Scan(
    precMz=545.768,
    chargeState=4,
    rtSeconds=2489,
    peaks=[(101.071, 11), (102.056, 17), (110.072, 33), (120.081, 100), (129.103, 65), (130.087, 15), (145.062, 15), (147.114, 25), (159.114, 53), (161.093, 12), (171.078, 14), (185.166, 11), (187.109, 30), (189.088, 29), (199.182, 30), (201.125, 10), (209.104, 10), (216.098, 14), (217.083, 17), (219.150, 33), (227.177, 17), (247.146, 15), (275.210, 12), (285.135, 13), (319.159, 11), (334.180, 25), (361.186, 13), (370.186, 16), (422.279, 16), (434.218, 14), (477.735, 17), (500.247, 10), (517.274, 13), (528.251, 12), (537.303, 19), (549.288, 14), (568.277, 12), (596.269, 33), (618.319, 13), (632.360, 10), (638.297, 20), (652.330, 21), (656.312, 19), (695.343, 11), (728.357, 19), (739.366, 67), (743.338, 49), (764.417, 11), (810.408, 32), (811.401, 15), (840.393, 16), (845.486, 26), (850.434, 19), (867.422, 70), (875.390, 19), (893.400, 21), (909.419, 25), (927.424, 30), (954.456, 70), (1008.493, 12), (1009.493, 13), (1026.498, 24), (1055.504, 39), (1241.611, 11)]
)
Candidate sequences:
#1 VSEELHFPSVTSGASDDFKK (99%)
Modified residues: none | Matched intensity: 63% | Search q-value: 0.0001 | From protein: Mitochondrial inner membrane m-AAA protease component YTA12 (YTA12, P40341) | Location: 673-692 | Taxon: Saccharomyces cerevisiae | Neutral mass: 2179.043 Da | Residues the ladder does not order: V1-S2, E3-H6, F7-P8
Peak labels:
Imm-E 102.056
Imm-H 110.072
Imm-F 120.081
y1-H2O 129.103
y1-NH3 130.087
int(SG) 145.062
y1 147.114
a2 159.114
int(TS-CO) 161.093
int(TS-H2O) 171.078
b2 187.109
int(TS) 189.088
int(VT) 201.125
int(SGA) 216.098
int(SE) 217.083
y2 275.210
int(HF) 285.135
y6-H2O²⁺ 361.186
y6²⁺ 370.186
y3 422.279
y8²⁺ 434.218
y9²⁺ 477.735
y10²⁺ 528.251
y4 537.303
y5 652.330
b6 695.343
y6 739.366
y7 810.408
y8 867.422
y9 954.456
b9-H2O 1008.493
b9-H2O+i 1009.493
b9 1026.498
y10 1055.504
y12 1241.611

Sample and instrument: Organism of origin: Saccharomyces cerevisiae. Recorded for this sample: material: mitochondria; genotype: wild type; method: Orbitrap Exploris 480, DDA positive mode. The proteins underwent trypsin digestion. Fragmentation technique: HCD.